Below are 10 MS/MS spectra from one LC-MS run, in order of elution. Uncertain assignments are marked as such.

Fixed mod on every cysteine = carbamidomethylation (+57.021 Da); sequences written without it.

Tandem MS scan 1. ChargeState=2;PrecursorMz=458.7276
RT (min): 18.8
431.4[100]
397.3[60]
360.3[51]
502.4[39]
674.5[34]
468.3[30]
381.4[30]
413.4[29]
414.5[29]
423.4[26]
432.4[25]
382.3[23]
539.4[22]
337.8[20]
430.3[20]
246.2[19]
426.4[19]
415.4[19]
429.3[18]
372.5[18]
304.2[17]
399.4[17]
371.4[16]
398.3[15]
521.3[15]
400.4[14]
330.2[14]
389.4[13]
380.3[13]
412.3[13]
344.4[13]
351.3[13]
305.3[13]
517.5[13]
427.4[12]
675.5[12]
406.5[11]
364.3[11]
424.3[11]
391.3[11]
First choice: EIGDAANAR (prob. 80%)
Observed mass: 915.441 Da
Assigned peaks:
- 431.4: y4
- 397.3: b4-18
- 360.3: y3
- 502.4: y5
- 674.5: y7
- 468.3: b5-18
- 432.4: y4 13C
- 539.4: b6-18
- 337.8: y7^2
- 246.2: y2
- 398.3: b4-18 13C
- 675.5: y7 13C

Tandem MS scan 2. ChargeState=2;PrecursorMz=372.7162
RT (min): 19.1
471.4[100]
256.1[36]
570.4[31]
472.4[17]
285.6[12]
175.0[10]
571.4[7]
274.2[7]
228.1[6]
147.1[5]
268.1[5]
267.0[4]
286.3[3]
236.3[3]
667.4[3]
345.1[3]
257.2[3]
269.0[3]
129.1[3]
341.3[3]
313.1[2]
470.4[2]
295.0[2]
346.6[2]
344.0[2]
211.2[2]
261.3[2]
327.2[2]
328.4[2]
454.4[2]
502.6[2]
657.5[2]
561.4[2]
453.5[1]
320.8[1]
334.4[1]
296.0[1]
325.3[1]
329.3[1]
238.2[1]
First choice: SSVPLNK (prob. 80%)
Observed mass: 743.418 Da
Assigned peaks:
- 471.4: y4
- 256.1: b3-18
- 570.4: y5
- 472.4: y4 13C
- 285.6: y5^2
- 175.0: b2
- 571.4: y5 13C
- 274.2: b3
- 236.3: y4^2
- 129.1: y1-18

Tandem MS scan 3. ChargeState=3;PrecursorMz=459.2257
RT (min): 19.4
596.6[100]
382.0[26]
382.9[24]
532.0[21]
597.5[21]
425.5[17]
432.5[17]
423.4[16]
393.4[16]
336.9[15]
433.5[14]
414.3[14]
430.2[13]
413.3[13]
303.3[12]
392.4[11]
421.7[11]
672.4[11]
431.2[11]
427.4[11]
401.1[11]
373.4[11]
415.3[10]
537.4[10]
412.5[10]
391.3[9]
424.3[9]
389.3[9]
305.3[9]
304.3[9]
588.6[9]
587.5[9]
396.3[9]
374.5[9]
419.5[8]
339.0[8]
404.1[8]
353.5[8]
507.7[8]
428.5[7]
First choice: no reliable match
Observed mass: 1374.655 Da

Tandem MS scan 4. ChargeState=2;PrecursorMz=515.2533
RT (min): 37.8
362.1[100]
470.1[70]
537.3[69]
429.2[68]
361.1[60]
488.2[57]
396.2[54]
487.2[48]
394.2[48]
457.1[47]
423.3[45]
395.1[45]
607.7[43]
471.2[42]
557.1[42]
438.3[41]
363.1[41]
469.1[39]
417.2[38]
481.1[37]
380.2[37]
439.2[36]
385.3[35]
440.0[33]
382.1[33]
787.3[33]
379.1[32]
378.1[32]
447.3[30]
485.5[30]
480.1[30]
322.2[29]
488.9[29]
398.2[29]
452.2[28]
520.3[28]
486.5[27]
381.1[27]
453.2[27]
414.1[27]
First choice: EISYNTFR (prob. 60%)
Observed mass: 1028.492 Da
Assigned peaks:
- 537.3: y4
- 423.3: y3
- 787.3: y6
- 322.2: y2
- 520.3: y4-17

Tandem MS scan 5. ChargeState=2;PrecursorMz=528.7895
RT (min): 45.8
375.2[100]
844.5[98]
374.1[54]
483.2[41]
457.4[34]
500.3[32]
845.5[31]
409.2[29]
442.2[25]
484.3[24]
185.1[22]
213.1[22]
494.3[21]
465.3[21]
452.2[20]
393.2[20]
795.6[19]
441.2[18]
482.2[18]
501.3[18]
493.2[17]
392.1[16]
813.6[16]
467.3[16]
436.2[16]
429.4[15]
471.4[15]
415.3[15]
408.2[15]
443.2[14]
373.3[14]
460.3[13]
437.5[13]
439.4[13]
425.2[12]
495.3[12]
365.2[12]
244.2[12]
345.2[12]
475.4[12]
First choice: not identified
Observed mass: 1055.564 Da

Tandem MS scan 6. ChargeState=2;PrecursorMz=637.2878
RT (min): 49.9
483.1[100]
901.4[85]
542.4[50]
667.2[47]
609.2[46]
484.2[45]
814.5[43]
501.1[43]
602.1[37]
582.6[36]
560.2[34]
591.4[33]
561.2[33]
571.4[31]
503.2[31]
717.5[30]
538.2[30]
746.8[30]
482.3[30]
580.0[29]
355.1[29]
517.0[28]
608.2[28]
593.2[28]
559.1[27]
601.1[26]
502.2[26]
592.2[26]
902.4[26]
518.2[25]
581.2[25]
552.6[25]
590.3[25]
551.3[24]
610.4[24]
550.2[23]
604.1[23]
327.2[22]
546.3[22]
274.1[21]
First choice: DGTVSFSEFER (prob. 95%)
Chemical formula: C55H80N14O21 | Calculated mass: 1272.5622 Da | Bonds covered: 5 of 10 | From protein: EF-hand domain-containing protein (TCDM_03738, V5DJB6) | Observed mass: 1272.561 Da | Order not fixed by the main ion series: D1-G2, S7-R11
Assigned peaks:
- 901.4: y7
- 667.2: y5
- 814.5: y6
- 580.0: y4 or y10^2
- 355.1: b4-18
- 902.4: y7 13C
- 551.3: y9^2
- 274.1: b3

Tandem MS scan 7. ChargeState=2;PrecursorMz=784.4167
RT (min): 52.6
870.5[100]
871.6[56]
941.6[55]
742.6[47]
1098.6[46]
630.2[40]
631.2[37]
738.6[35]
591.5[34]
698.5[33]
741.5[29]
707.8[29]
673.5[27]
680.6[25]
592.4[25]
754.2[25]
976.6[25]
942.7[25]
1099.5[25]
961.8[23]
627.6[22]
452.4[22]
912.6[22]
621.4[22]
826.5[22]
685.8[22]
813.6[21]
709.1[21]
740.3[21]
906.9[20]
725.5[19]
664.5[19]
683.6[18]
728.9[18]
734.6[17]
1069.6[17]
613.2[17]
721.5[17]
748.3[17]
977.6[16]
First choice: unassigned
Observed mass: 1566.819 Da

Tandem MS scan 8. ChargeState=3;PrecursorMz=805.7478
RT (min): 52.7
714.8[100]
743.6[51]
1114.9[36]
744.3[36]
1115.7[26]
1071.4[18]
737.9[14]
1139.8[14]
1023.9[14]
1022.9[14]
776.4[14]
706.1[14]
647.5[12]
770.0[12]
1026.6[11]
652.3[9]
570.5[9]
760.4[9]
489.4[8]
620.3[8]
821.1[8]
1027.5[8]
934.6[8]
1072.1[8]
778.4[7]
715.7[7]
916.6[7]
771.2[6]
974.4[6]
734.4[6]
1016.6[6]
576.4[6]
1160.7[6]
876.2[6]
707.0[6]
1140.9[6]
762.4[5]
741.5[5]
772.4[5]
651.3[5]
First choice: unknown
Observed mass: 2414.222 Da

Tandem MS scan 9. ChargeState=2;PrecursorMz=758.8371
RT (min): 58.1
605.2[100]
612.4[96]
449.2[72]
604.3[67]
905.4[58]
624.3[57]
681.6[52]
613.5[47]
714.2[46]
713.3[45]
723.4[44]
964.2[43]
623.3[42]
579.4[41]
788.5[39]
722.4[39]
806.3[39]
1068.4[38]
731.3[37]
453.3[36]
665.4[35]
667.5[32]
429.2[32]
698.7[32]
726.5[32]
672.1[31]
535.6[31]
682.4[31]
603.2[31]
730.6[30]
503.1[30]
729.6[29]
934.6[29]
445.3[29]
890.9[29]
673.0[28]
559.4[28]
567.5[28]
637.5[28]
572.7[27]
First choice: no confident match
Observed mass: 1515.660 Da

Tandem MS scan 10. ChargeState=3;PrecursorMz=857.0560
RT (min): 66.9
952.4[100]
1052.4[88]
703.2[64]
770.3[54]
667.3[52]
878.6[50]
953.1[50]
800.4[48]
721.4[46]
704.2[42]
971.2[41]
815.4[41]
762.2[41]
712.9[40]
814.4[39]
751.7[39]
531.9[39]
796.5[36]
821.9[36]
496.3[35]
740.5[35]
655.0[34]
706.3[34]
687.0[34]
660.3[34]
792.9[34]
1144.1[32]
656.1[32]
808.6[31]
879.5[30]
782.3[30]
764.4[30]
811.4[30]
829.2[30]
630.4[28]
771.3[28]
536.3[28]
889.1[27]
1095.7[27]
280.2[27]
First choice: (-17.03)-QGLGQSIFPNGDVYTGEYENNQR (prob. 65%)
Observed mass: 2568.146 Da
Assigned peaks:
- 952.4: y7
- 1052.4: y18^2
- 667.3: b7
- 878.6: y15^2
- 721.4: b14-18^2
- 814.4: b8
- 687.0: y11^2
- 660.3: y5
- 536.3: b6-18

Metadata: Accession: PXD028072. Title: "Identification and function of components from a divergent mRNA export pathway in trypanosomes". The sample originates from Trypanosoma cruzi Dm28c. Conditions of this sample: strain: Dm28c; genotype: wild type. The peptides come from proteins digested with trypsin. Measured on LTQ Orbitrap XL ETD. Fragment tolerance: 0.5 m/z.